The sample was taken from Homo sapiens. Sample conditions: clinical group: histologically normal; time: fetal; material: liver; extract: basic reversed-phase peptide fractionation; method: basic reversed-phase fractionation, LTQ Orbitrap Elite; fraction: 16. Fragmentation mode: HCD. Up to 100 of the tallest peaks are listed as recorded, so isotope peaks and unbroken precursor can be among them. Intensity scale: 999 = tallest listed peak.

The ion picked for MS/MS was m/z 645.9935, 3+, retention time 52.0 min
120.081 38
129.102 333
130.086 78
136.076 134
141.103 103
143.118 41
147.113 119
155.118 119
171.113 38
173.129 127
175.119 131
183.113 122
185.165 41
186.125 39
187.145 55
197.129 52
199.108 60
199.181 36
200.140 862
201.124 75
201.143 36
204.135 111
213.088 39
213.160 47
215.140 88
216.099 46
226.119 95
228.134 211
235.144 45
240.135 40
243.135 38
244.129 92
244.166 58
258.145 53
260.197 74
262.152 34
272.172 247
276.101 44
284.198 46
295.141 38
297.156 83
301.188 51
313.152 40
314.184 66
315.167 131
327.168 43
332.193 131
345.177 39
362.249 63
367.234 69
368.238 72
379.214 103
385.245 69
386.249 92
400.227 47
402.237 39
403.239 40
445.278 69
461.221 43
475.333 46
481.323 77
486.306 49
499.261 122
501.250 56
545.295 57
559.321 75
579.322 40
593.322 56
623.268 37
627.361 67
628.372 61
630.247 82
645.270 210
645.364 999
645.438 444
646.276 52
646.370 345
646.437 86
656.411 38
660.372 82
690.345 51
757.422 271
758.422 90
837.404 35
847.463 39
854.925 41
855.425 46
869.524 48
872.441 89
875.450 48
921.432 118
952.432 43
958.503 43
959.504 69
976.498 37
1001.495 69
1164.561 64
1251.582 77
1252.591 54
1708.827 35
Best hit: NILTDKSYEDPTNIQGK [confident]
Precursor mass error: +0.1 ppm
Share of listed intensity explained: 38%
Bond coverage: 13 of 16
Protein match: Spectrin alpha chain, erythrocytic 1 (SPTA1, P02549)
Species: Homo sapiens
Observed mass: 1934.959 Da
Residues the ladder does not order: N1-I2, L3-D5
Interpreted peaks: y1 (147.113); y2 (204.135); y3 (332.193); y4 (445.278); y5 (559.321); y6 (660.372); y7 (757.422); y7(2+) (379.214); y8 (872.441); y9 (1001.495); y9(2+) (501.250); y10 (1164.561); y11 (1251.582); y12(2+) (690.345); y15 (1708.827); y15(2+) (854.925); b2 (228.134); y1-18 (129.102); y1-17 (130.086); y2-18 (186.125); y3-18 (314.184); y3-17 (315.167); a2 (200.140); internal PTN-18 (295.141); internal PTN (313.152); internal TDK-18 (327.168); internal TDK (345.177); Imm-Y (136.076); a2 iso1 (201.143); y7 iso1 (758.422); y15(2+) iso1 (855.425); y11 iso1 (1252.591)